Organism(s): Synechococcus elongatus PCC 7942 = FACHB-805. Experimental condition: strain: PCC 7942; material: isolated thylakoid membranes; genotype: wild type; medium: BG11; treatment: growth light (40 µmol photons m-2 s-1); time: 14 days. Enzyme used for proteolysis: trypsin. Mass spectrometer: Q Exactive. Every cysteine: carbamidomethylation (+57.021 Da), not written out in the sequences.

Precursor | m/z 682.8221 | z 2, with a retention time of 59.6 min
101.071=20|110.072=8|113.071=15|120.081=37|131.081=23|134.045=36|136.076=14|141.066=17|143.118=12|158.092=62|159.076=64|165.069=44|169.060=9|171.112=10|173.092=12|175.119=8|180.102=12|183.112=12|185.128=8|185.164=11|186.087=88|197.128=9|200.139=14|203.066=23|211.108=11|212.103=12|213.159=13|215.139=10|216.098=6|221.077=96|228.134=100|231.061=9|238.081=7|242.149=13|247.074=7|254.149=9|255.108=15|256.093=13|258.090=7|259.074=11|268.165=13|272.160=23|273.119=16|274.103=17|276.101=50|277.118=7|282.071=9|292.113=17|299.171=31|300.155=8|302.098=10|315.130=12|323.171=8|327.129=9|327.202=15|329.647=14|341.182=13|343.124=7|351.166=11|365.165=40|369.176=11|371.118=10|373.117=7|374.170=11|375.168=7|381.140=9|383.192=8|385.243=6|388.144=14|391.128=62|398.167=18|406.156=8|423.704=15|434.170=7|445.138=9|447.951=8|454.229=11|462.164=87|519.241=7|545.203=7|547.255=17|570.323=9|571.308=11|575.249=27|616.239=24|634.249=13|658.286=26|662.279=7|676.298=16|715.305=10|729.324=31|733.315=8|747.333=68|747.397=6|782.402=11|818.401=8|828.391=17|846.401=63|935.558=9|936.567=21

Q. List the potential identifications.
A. M(ox)QDAITAVINASD (prob. 99%)

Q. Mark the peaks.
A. 134.05 = y1, 221.08 = y2, 292.11 = y3, 406.16 = y4, 519.24 = y5, 276.10 = b2, 391.13 = b3, 462.16 = b4, 575.25 = b5, 676.30 = b6, 747.33 = b7, 846.40 = b8, 203.07 = y2-18, 274.10 = y3-18, 388.14 = y4-18, 212.10 = b2-64, 258.09 = b2-18, 259.07 = b2-17, 327.13 = b3-64, 373.12 = b3-18, 398.17 = b4-64, 445.14 = b4-17, 658.29 = b6-18, 729.32 = b7-18, 782.40 = b8-64, 828.39 = b8-18, 434.17 = a4, 547.26 = a5, 818.40 = a8, 254.15 = int TAV-18, 255.11 = int NAS-18, 272.16 = int TAV, 273.12 = int NAS, 299.17 = int INA, 300.16 = int DAI, 315.13 = int QDA, 327.20 = int VIN, 385.24 = int ITAV, 101.07 = imm Q

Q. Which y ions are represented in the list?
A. y1, y2, y3, y4 and y5.